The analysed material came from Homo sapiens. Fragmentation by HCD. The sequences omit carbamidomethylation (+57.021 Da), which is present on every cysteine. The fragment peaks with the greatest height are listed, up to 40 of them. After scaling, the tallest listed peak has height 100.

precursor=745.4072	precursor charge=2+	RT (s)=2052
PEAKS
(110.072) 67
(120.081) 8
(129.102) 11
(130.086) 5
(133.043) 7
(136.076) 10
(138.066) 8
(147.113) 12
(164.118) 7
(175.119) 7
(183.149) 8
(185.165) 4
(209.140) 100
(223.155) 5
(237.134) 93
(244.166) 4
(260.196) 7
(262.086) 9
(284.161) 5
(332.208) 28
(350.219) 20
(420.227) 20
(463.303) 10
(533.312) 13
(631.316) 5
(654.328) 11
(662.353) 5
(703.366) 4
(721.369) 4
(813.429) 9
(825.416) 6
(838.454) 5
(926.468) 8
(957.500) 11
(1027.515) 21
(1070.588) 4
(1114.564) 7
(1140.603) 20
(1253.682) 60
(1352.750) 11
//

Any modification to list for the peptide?
None to report.

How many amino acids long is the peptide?
12 residues in total.

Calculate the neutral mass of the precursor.
Taking the proton mass 1.00728 off the m/z and then multiplying by 2 gives 1488.800 Da.

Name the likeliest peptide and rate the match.
HVLLTTYEICLK
Reliability: high, 99%

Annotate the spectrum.
- 209.140: a2
- 237.134: b2
- 110.072: imm. H
- 1253.682: y10
- 332.208: b3-H2O
- 1027.515: y8
- 350.219: b3
- 1140.603: y9
- 420.227: y3
- 533.312: y4
- 147.113: y1
- 1352.750: y11
- 129.102: y1-H2O
- 957.500: b8
- 463.303: b4
- 136.076: imm. Y
- 926.468: y7
- 133.043: imm. C(cam)
- 260.196: y2
- 825.416: y6
- 662.353: y5
- 130.086: y1-NH3
- 1070.588: b9

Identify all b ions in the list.
b2, b3, b4, b8 and b9.